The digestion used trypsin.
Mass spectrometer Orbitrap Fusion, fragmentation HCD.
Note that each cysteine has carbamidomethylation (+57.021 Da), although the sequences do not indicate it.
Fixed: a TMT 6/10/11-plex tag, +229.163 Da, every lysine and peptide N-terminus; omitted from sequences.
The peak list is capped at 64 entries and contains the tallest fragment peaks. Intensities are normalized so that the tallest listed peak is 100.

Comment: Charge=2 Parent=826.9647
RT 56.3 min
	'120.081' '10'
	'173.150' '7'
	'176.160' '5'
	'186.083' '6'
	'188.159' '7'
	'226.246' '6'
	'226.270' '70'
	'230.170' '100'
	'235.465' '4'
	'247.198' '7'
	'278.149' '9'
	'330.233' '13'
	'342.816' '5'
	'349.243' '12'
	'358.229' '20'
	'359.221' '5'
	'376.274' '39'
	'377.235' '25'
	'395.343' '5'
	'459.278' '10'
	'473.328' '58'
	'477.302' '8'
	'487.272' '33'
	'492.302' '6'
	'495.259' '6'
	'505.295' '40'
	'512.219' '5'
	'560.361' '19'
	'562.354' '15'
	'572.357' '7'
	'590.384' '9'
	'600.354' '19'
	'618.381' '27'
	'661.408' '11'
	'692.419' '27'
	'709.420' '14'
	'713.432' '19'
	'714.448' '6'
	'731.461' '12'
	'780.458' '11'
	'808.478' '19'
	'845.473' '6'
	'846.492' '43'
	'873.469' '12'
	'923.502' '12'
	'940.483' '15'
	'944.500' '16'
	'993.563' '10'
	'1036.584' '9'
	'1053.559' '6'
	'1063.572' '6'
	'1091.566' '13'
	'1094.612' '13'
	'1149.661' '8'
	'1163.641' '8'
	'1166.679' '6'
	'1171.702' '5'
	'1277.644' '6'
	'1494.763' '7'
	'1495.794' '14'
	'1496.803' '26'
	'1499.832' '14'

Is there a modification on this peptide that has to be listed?
Nope.

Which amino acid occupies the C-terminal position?
The residue is lysine (K).

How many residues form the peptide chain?
Its length is 9 residues.

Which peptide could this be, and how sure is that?
QELLCAFWK (0.99)

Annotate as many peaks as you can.
m/z 376.274: y1 +K
m/z 562.354: y2 +W
m/z 709.420: y3 +F
m/z 780.458: y4 +A
m/z 940.483: y5 +C
m/z 1053.559: y6 +L
m/z 1166.679: y7 +L
m/z 358.229: b1 +Q
m/z 487.272: b2 +E
m/z 600.354: b3 +L
m/z 713.432: b4 +L
m/z 873.469: b5 +C
m/z 944.500: b6 +A
m/z 1091.566: b7 +F
m/z 1277.644: b8 +W
m/z 330.233: a1
m/z 459.278: a2
m/z 572.357: a3
m/z 845.473: a5
m/z 1063.572: a7
m/z 120.081: F immonium
m/z 230.170: intact tag